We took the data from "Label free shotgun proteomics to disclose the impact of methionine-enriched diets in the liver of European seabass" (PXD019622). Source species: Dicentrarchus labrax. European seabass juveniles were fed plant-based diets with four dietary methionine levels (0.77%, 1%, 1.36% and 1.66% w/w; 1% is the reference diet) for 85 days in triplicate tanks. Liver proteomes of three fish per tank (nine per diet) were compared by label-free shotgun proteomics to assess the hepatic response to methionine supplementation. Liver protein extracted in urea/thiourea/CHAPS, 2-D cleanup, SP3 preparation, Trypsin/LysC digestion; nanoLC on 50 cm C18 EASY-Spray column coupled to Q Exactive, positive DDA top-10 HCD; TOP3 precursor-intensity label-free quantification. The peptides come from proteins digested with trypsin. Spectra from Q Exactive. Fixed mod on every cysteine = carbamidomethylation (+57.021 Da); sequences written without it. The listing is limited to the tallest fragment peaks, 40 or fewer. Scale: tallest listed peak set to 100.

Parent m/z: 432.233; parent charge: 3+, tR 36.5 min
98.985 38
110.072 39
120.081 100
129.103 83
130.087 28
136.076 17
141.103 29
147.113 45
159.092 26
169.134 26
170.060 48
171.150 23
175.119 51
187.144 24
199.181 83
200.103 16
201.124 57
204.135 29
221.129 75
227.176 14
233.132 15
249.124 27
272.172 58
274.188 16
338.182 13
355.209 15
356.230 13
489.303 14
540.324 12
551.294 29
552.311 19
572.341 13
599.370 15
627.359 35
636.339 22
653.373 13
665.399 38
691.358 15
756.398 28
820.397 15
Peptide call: LITFESGKPM[Oxidation]R (90%)
Modifications: oxidation on M10
Chemical formula: C57H95N15O17S
Explained intensity: 29%
Neutral mass: 1293.677 Da
Order not shown by the fragments: T3-F4, E5-S6, G7-M10
Ions assigned: 175.119 -> y1, 820.397 -> y7, 227.176 -> b2, 691.358 -> b6, 355.209 -> y3-CH4SO, 540.324 -> y5-CH4SO, 627.359 -> y6-CH4SO, 756.398 -> y7-CH4SO, 199.181 -> a2, 120.081 -> F immonium